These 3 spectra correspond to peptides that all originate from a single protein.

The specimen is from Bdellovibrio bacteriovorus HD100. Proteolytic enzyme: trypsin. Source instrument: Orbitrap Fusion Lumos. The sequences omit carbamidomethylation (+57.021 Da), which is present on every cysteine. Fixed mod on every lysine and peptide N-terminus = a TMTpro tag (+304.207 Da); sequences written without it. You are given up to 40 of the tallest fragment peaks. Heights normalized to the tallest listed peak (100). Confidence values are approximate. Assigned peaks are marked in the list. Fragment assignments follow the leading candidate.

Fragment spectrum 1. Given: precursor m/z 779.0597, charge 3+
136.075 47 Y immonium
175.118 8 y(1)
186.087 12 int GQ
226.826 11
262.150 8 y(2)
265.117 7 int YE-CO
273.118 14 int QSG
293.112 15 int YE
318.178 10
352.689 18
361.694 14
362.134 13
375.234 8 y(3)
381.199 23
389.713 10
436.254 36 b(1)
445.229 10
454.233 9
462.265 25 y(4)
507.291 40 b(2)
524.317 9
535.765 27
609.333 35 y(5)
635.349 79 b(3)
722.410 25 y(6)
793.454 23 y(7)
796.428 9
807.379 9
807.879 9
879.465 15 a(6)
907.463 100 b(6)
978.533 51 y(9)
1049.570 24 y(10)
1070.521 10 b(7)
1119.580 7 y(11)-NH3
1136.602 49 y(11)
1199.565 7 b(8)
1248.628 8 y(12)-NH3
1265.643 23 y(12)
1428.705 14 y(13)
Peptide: MAQSGQYESAANALFSLSR, probability 99%

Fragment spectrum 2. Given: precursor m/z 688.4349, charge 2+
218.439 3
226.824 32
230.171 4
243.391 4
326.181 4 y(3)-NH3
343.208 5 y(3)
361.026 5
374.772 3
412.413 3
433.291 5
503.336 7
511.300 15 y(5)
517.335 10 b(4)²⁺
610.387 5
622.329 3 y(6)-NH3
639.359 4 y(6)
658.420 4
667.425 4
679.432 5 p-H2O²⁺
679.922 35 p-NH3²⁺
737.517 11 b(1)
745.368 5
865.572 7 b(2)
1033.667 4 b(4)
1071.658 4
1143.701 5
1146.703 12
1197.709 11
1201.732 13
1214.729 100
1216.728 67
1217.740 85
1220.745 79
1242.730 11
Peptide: KQPAPAR, probability 98%

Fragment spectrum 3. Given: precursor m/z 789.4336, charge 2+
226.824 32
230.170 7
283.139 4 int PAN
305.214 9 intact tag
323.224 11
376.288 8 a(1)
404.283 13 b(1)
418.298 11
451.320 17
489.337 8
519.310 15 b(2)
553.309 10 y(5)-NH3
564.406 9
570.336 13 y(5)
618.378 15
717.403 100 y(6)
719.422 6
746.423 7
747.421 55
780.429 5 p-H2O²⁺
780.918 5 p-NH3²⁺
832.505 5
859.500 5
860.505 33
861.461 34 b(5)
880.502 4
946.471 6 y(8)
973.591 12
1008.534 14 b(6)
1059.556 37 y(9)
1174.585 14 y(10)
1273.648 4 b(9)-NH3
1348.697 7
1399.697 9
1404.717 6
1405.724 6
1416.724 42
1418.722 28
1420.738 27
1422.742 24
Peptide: VDLNDFPANLR, probability 99%

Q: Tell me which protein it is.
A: Tetratricopeptide repeat protein (Bd0831, Q6MPL8).

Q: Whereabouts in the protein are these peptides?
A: KQPAPAR (29-35), MAQSGQYESAANALFSLSR (60-78), VDLNDFPANLR (149-159).

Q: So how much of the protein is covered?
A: 37 of 529 amino acid residues (7%).